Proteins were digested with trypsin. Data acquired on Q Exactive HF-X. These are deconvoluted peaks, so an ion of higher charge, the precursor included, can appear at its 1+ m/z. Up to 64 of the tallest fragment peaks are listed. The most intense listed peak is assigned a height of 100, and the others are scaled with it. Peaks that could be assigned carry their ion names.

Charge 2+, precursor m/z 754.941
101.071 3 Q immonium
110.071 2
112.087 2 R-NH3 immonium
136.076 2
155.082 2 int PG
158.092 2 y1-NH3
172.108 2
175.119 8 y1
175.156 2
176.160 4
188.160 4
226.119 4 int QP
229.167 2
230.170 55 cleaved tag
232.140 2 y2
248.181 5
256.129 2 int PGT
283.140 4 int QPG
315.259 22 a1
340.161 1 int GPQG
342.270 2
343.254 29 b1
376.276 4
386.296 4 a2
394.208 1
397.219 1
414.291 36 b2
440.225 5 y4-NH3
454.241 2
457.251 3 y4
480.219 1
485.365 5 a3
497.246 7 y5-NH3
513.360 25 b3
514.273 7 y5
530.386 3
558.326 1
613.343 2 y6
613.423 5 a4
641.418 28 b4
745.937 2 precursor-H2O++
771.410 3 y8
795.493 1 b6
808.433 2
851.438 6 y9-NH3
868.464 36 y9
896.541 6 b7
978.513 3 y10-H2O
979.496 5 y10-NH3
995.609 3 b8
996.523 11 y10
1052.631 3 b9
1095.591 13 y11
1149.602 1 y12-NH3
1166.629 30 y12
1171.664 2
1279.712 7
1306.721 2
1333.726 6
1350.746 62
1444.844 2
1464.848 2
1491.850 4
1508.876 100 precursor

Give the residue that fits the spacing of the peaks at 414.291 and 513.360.
The step is 99.069; valine (V) has residue mass 99.068 and matches it.

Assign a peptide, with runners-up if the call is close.
[TMT6plex]-IAVQPGTVGPQGR
Confidence: very strong, 99%

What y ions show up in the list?
y1, y2, y4, y5, y6, y8, y9, y10, y11 and y12.

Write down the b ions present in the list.
b1, b2, b3, b4, b6, b7, b8 and b9.

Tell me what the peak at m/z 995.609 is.
The peak at m/z 995.609 is b8: the first 8 residues (IAVQPGTV), charge 1+.

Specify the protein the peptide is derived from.
Collagen alpha-2(IV) chain (COL4A2, P08572), residues 1397 to 1409.